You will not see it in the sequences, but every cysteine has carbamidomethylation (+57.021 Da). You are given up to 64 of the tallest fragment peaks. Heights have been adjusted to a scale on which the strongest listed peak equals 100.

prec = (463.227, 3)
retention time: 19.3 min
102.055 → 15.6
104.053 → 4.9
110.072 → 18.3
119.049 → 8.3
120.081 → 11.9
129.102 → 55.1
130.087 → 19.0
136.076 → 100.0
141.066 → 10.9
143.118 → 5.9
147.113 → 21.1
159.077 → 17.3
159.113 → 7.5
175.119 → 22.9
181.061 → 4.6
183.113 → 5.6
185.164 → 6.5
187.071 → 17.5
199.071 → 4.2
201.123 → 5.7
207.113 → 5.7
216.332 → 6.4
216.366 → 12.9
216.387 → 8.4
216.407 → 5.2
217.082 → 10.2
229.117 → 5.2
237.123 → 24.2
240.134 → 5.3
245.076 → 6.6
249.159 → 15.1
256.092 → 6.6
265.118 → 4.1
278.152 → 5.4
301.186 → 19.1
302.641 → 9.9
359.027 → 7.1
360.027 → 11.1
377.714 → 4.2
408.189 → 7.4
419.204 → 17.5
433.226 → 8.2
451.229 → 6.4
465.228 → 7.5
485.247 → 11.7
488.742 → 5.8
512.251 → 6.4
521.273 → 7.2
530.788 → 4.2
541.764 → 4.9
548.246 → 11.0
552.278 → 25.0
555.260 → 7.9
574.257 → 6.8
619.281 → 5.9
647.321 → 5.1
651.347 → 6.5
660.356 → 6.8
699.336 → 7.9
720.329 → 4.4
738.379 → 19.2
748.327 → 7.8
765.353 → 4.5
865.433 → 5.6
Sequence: RFDEAEKAYMK
Estimated confidence: very strong
Formula: C61H94N16O19S | Monoisotopic mass: 1386.6602 Da | Backbone bonds with an ion: 7 of 10 | Precursor neutral mass: 1386.659 Da
Identified fragments:
102.055,imm. E
104.053,imm. M
120.081,imm. F
129.102,y1-18
130.087,y1-17
136.076,imm. Y
147.113,y1
278.152,y2
419.204,b3
465.228,b8-18^2
485.247,y8^2
512.251,y4
548.246,b4
619.281,b5
720.329,a6
748.327,b6

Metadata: The specimen is from Echinococcus multilocularis. Digest: trypsin. Fragmentation = HCD.